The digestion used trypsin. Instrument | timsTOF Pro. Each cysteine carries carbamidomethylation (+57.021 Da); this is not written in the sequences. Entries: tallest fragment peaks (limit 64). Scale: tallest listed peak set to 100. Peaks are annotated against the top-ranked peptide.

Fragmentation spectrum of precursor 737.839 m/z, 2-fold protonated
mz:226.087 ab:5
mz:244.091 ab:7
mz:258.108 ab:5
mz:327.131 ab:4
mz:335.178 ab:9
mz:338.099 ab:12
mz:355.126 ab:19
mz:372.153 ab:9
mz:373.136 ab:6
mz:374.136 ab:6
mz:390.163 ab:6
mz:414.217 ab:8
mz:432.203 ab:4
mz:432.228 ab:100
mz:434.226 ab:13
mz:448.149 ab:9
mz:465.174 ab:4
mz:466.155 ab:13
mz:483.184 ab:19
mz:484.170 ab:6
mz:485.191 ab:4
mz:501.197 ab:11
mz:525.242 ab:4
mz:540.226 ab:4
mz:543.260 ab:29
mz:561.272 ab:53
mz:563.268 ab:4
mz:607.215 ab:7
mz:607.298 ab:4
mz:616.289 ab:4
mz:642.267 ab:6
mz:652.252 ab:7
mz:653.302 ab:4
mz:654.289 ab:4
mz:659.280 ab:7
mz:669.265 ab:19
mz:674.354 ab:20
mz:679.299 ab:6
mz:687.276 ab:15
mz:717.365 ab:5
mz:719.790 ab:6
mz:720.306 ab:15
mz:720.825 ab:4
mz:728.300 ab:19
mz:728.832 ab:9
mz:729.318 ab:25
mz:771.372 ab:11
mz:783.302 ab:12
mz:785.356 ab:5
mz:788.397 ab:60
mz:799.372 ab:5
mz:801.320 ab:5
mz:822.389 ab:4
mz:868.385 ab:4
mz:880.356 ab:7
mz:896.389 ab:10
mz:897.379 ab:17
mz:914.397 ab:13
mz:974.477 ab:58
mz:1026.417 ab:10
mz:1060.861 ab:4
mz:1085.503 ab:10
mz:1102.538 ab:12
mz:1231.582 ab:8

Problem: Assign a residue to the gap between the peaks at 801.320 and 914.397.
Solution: Peak-to-peak difference 113.077; matches leucine or isoleucine (L/I), residue mass 113.084.

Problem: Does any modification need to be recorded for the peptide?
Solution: None.

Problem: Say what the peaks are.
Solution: [(244.091, "b2"), (258.108, "int. EQ"), (335.178, "y3"), (355.126, "b3-H2O"), (372.153, "int. NEQ"), (373.136, "b3"), (414.217, "y4-H2O"), (432.228, "y4"), (483.184, "b4-H2O"), (484.170, "b4-NH3"), (501.197, "b4"), (543.260, "y5-H2O"), (561.272, "y5"), (616.289, "y10 2+"), (659.280, "a5"), (669.265, "b5-H2O"), (674.354, "y6"), (687.276, "b5"), (728.832, "parent-H2O 2+"), (729.318, "parent-NH3 2+"), (771.372, "y7-NH3"), (783.302, "b6-H2O"), (788.397, "y7"), (801.320, "b6"), (896.389, "b7-H2O"), (897.379, "b7-NH3"), (914.397, "b7"), (974.477, "y8"), (1026.417, "b8-NH3"), (1085.503, "y9-NH3"), (1102.538, "y9"), (1231.582, "y10")]

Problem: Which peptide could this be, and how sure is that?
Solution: ENEQWNIEPMGK (almost certain)

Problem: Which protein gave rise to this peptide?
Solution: Aspartyl aminopeptidase (EDS130_LOCUS5448, A0A813T6C8, Adineta ricciae), residues 46 to 57.

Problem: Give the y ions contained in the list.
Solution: y3, y4, y5, y6, y7, y8, y9 and y10.

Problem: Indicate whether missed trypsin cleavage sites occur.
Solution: Missed sites: 0.

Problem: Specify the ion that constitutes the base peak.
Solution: The peak at m/z 432.228 is the ion y4, which here means the last 4 residues (PMGK), charge 1+.